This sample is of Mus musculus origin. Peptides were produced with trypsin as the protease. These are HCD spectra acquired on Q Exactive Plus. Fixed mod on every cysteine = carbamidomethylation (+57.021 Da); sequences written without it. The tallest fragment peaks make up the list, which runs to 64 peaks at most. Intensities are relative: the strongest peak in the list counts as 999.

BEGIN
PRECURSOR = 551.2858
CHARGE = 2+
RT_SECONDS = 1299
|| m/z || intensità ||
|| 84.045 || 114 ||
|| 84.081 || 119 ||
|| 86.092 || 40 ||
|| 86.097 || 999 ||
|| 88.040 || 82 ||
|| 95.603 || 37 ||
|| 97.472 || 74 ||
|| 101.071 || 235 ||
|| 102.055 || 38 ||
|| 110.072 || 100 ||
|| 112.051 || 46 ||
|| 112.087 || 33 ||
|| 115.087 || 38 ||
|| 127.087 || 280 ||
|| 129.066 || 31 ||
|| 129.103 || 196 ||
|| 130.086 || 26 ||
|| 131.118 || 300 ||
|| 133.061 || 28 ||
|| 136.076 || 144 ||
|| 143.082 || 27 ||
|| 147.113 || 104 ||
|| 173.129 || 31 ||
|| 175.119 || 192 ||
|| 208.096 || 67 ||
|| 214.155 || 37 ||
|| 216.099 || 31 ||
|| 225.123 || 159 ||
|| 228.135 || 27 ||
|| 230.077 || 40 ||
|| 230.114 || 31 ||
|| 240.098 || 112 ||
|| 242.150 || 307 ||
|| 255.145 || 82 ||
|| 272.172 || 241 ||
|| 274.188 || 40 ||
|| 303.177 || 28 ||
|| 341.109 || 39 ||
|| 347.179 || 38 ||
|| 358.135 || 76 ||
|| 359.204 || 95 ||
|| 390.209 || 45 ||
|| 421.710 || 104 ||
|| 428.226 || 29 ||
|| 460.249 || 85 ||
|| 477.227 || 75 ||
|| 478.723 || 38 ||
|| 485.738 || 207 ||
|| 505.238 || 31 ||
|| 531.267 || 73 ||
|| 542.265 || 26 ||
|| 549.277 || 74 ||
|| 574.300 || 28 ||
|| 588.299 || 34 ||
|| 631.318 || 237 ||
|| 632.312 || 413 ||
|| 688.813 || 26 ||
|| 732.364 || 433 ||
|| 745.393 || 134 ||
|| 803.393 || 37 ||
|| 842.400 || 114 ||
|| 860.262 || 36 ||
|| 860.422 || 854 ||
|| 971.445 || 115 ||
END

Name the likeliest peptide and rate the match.
IQQTGNTSPR, probability 99%

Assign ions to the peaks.
175.119: y1 +R, 272.172: y2 +P, 359.204: y3 +S, 460.249: y4 +T, 574.300: y5 +N, 631.318: y6 +G, 732.364: y7 +T, 860.422: y8 +Q, 242.150: b2 +IQ, 255.145: y2-NH3, 421.710: y8-H2O++, 971.445: y9-NH3, 485.738: y9-H2O++, 225.123: b2-NH3, 214.155: a2, 216.099: int NT, 230.114: int QT, 84.045: imm. Q-NH3, 86.097: imm. L/I, 101.071: imm. Q, 112.087: imm. R-NH3

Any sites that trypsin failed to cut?
No missed cleavages.

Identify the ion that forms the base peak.
That peak, m/z 86.097, is imm. L/I: the immonium ion of leucine or isoleucine.